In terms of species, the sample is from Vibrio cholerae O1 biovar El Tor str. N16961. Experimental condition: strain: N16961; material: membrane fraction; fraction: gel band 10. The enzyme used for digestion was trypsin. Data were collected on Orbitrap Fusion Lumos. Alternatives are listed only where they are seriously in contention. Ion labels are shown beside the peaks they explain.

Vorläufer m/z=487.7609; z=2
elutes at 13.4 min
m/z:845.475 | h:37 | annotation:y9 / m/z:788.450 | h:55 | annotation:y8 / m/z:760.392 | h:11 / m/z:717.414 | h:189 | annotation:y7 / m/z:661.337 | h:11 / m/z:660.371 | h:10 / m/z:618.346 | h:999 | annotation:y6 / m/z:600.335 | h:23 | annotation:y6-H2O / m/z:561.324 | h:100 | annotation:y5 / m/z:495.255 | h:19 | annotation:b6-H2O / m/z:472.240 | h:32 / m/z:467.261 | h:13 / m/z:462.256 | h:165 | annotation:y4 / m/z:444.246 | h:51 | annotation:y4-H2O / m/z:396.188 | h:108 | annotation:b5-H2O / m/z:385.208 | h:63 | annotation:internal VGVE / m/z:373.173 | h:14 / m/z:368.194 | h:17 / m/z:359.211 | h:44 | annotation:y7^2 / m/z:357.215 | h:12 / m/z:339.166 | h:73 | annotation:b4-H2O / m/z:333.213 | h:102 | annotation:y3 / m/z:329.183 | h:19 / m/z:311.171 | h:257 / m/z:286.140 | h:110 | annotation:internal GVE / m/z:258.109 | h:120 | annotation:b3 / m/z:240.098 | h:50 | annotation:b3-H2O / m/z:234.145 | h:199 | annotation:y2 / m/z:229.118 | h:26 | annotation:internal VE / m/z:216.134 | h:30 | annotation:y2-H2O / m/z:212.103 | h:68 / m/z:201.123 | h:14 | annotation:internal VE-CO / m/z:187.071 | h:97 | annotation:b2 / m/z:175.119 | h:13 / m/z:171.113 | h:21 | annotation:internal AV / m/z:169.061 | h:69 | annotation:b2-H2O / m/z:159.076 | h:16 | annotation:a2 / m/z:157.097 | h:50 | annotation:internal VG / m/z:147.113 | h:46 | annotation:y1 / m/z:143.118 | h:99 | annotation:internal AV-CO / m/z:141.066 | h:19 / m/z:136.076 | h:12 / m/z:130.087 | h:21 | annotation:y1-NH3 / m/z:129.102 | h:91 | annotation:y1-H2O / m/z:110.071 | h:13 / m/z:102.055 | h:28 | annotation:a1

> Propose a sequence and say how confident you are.
EGAVGVEVSK (prob. 99%)

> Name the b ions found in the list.
b2 and b3.